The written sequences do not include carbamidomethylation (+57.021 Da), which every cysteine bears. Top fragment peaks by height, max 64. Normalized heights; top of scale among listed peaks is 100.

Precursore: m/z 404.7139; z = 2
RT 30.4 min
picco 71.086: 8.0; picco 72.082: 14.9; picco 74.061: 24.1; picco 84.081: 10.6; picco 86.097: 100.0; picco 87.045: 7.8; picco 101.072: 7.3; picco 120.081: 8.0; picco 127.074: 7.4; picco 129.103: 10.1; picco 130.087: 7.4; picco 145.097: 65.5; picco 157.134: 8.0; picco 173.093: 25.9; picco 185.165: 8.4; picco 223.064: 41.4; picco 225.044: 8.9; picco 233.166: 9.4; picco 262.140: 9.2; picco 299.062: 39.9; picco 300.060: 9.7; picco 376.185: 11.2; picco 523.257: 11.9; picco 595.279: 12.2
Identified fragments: [(86.097, "imm. L/I"), (145.097, "a(2)"), (173.093, "b(2)"), (74.061, "a(1)"), (523.257, "y(4)"), (376.185, "y(3)"), (84.081, "imm. K-NH3"), (129.103, "y(1)-H2O"), (262.140, "y(2)"), (120.081, "imm. F"), (130.087, "y(1)-NH3")]
Best match: TALFNDK
Est. probability: 0.95
Modifications: none
Theoretical neutral mass: 807.4127 Da
Error: +0.7 ppm
Share of listed intensity explained: 61%
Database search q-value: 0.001
From protein: Osmotically-inducible protein Y (IE986_25400, A0A927DFJ6)
Residues: 45-51
Organism: Klebsiella pneumoniae
Order not fixed by the main ion series: T1-A2, D6-K7

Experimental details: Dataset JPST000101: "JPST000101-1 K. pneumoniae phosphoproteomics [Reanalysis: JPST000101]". Biological source: Klebsiella pneumoniae. Sample conditions: extract: phosphopeptide enrichment. The protein sample was treated with trypsin for digestion. Mass spectrometer: TripleTOF 5600.